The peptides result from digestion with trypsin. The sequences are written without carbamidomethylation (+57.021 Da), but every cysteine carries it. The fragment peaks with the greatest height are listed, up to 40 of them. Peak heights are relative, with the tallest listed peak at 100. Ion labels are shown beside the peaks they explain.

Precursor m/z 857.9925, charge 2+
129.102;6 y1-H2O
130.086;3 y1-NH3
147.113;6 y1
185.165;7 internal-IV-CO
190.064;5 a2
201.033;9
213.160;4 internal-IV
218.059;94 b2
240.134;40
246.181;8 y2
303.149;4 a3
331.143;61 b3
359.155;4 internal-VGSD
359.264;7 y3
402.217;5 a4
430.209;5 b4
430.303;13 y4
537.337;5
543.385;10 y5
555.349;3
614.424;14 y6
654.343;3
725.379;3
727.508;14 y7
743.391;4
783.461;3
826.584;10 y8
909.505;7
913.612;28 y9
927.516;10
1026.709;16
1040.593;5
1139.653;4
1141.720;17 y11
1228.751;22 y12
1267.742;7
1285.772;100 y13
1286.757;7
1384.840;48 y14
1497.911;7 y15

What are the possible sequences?
GCIVGSDLSVLALAIVK
Estimated confidence: 99%